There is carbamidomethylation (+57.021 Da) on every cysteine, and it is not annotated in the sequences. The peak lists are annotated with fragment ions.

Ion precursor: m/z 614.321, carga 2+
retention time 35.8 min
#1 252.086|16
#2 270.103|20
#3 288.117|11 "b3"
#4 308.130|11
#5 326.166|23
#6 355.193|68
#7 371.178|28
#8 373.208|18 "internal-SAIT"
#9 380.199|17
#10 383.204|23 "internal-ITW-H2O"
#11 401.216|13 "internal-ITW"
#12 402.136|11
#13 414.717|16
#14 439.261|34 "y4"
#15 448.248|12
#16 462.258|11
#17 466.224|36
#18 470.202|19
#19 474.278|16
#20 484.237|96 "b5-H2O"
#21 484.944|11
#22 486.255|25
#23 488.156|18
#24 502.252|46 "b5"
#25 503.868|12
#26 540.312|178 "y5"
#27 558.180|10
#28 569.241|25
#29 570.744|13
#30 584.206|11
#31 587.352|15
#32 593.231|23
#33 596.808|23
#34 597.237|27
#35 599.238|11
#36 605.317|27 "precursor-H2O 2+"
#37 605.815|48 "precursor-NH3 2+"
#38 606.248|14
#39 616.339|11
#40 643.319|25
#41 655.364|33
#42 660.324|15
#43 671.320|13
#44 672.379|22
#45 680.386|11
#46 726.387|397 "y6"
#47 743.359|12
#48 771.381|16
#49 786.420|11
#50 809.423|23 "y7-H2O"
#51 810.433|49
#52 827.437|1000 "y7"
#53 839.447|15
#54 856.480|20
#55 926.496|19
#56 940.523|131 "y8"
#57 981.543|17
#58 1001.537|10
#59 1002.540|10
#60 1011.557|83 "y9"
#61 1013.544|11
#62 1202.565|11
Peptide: ESAITWTILGH (confidence 0.99)
Elemental formula: C56H86N14O17 | Matched intensity: 71% | Bonds covered: 6 of 10 | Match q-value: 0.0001 | Taxon: Periconia digitata | Observed mass: 1226.627 Da | Termini: one end was not made by the enzyme | Residues whose order the peaks leave open: E1-S2, I8-H11

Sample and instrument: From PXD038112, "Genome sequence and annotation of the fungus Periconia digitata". The biological source of the sample is Periconia digitata. Sample details: strain: Y3 (CNCM I-4278); material: mycelium. The enzyme used for digestion was trypsin. The spectra were recorded on timsTOF Pro.